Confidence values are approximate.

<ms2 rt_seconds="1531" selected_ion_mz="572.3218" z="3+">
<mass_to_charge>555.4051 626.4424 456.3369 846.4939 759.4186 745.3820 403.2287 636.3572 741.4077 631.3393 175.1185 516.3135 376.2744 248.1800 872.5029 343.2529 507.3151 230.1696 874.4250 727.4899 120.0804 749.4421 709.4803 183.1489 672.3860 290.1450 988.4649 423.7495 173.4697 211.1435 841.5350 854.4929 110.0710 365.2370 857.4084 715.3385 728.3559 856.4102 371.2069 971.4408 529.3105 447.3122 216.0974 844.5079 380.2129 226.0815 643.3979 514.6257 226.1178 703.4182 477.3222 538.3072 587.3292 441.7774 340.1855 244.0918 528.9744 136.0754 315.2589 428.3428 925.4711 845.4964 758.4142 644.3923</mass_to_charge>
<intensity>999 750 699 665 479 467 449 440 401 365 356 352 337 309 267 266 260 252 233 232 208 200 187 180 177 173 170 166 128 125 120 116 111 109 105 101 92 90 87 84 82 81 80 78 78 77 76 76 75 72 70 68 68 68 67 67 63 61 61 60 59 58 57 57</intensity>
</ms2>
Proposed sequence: [TMT6plex]-LIVATNENDILDR
Probability correct: 99%
Mods: a TMT 6/10/11-plex tag on the N-terminus; Elemental formula: C71[13C]4H128N19[15N]O25; Calculated mass: 1713.9464 Da; Precursor mass error: -1.7 ppm; Matched intensity: 52%; Cleavages seen: 12 of 12; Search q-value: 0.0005; Protein match: Threonine synthase (CTHT_0002020, G0RZ80); Location: 312-324; Species: Chaetomium thermophilum; Neutral mass: 1713.944 Da; Order not fixed by the main ion series: none
Peak assignments: y1 (175.1185), internal-TN (216.0974), internal-NE-H2O (226.0815), intact tag (230.1696), internal-NE (244.0918), y2 (290.1450), a1 (315.2589), b1 (343.2529), y3 (403.2287), a2 (428.3428), b2 (456.3369), y4 (516.3135), b3 (555.4051), b4 (626.4424), y5 (631.3393), b5-H2O (709.4803), b5 (727.4899), y6-NH3 (728.3559), y6 (745.3820), b6 (841.5350), y7-H2O (856.4102), y7 (874.4250), y8-NH3 (971.4408), y8 (988.4649)

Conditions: The sample was obtained from Thermochaetoides thermophila. Recorded for this sample: strain: CGMCC 3.17990; material: mycelium; medium: CCM medium; time: 3 days growth; temperature: 30, 50 and 55 °C mixed in one TMT set; fraction: 11. Digestion was done with trypsin. Data were collected with HCD fragmentation on Q Exactive Plus.